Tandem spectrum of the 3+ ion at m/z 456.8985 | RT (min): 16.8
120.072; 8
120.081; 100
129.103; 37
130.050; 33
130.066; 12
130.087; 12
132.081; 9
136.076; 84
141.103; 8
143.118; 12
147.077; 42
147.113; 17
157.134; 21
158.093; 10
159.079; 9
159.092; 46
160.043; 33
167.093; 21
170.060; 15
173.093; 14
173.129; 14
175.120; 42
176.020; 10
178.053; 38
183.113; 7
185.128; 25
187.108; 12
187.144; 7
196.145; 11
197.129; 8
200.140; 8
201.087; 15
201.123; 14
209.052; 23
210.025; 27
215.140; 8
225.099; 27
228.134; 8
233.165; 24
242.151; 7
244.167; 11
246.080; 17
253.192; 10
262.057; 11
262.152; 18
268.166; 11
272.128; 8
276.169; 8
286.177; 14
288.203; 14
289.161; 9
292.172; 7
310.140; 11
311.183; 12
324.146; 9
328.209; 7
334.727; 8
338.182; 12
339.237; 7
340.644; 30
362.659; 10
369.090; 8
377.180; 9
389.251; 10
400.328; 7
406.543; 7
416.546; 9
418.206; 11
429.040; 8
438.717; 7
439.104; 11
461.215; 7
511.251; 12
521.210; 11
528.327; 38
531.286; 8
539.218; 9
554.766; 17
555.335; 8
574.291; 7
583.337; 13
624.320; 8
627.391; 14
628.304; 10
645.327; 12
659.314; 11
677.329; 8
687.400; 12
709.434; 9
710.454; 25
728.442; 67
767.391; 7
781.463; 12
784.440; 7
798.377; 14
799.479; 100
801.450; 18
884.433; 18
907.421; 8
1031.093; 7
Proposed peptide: FLSHWDH(+57.02)ITR (prob. 75%)
Measured neutral mass: 1367.674 Da
Fragment matches: 120.081 imm F | 158.093 y1-NH3 | 159.092 imm W | 175.120 y1 | 233.165 a2 | 276.169 y2 | 292.172 y4^2 | 389.251 y3 | 511.251 y7^2 | 554.766 y8^2 | 583.337 y4 | 884.433 y6

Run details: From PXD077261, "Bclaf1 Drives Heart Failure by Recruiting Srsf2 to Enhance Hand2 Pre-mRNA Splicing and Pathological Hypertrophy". In terms of species, the sample is from Mus musculus. Experimental condition: extract: gel band, in-gel tryptic digest. The peptides result from digestion with trypsin. Mass spectrometer Q Exactive, fragmentation HCD.